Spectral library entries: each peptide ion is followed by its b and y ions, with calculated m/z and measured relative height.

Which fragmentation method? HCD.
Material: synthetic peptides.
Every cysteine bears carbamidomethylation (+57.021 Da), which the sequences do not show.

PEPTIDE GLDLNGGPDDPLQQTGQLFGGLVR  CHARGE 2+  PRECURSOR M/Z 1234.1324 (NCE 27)
171.113	2	b2
175.119	31	y1
274.187	16	y2
286.140	17	b3
387.271	6	y3
399.224	6	b4
444.293	15	y4
501.314	70	y5
513.267	9	b5
570.288	3	b6
627.310	10	b7
648.383	47	y6
757.428	16	y14(2+)
761.467	37	y7
839.389	11	b9
889.525	9	y8
920.981	40	y17(2+)
946.547	51	y9
949.492	36	y18(2+)
954.416	43	b10
978.003	55	y19(2+)
1035.024	30	y20(2+)
1047.595	63	y10
1091.566	14	y21(2+)
1149.080	3	y22(2+)
1164.553	14	b12
1175.653	70	y11
1205.622	3	y23(2+)
1292.612	12	b13
1303.712	48	y12
1416.796	3	y13
1420.670	8	b14
1513.849	100	y14
1521.718	6	b15
1628.875	25	y15
1706.798	3	b17
1819.882	7	b18
1840.955	21	y17
1897.977	8	y18
1954.998	12	y19
1966.950	3	b19

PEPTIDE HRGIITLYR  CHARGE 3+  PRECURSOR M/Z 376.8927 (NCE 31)
147.587	10	b2(2+)
175.119	38	y1
176.098	27	b3(2+)
232.640	27	b4(2+)
289.182	9	b5(2+)
294.167	9	b2
338.182	52	y2
339.706	4	b6(2+)
351.189	23	b3
451.266	54	y3
464.273	83	b4
496.306	6	y8(2+)
552.314	100	y4
577.357	12	b5
665.398	10	y5
678.405	3	b6
835.504	1	y7

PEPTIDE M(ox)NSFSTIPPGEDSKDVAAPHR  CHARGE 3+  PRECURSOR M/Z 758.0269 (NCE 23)
262.086	10	b2
349.118	7	b3
689.839	3	y13(2+)
738.365	100	y14(2+)
794.908	3	y15(2+)
797.350	3	b7
845.431	7	y16(2+)
888.947	13	y17(2+)
962.482	7	y18(2+)
1005.998	7	y19(2+)

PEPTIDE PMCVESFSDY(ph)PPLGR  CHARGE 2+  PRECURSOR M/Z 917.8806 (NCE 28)
175.119	11	y1
229.101	34	b2
232.140	13	y2
389.131	90	b3
488.200	30	b4
539.330	80	y5
617.242	26	b5
704.274	9	b6
782.360	37	y6
897.387	25	y7
984.419	71	y8
1131.487	47	y9
1218.519	100	y10
1347.562	57	y11
1446.630	37	y12
1606.661	11	y13